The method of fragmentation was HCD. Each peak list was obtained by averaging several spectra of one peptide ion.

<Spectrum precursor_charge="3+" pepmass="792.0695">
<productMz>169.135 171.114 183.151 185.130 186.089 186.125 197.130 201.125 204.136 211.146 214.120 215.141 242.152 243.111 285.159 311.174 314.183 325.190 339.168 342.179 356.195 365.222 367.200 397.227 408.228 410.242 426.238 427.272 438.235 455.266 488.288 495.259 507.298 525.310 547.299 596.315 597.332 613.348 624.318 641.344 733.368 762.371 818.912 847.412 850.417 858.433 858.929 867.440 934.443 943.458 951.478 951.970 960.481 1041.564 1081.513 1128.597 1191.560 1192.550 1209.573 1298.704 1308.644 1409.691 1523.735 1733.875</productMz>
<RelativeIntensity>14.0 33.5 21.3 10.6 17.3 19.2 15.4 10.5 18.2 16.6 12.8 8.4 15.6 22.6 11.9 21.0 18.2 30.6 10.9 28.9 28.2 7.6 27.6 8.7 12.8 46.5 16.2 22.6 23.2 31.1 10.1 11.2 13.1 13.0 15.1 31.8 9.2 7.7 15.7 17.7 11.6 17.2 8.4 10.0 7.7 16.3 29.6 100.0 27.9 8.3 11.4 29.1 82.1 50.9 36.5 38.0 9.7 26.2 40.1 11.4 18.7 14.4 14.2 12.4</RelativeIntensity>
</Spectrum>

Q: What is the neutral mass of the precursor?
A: 2373.187 Da [(m/z − 1.00728) × 3].

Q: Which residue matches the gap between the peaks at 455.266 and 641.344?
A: Gap of 186.078 observed, consistent with residue mass 186.079 for tryptophan (W).

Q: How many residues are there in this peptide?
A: Its length is 21 residues.

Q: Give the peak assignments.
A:
204.136,y2 +GK
367.200,y3 +Y
495.259,y4 +Q
733.368,y6 +HT
847.412,y7 +N
934.443,y8 +S
1081.513,y9 +F
1209.573,y10 +Q
1308.644,y11 +V
1409.691,y12 +T
1523.735,y13 +N
762.371,y13²⁺
818.912,y14²⁺ +L
1733.875,y15 +P
867.440,y15²⁺
960.481,y16²⁺ +W
171.114,b2 +LG
242.152,b3 +A
356.195,b4 +N
455.266,b5 +V
641.344,b6 +W
186.125,y2-H2O
1191.560,y10-H2O
1192.550,y10-NH3
858.433,y15-H2O²⁺
858.929,y15-NH3²⁺
951.478,y16-H2O²⁺
951.970,y16-NH3²⁺
339.168,b4-NH3
438.235,b5-NH3
624.318,b6-NH3
427.272,a5
613.348,a6
183.151,internal PL-CO
186.089,internal AN
201.125,internal TV
211.146,internal PL
214.120,internal NV
243.111,internal GAN
285.159,internal ANV
325.190,internal PLN
342.179,internal GANV
397.227,internal WPL
426.238,internal PLNT
525.310,internal PLNTV

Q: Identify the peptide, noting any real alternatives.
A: LGANVWPLNTVQFSNHTQYGK (confidence 99%)

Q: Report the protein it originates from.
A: Pyridoxal kinase PdxY (pdxY, P77150), residues 29 to 49.

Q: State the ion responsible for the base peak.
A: m/z 867.440 is identified as y15²⁺, representing the last 15 residues (PLNTVQFSNHTQYGK), charge 2+.

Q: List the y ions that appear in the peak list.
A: y2, y3, y4, y6, y7, y8, y9, y10, y11, y12, y13, y14, y15 and y16.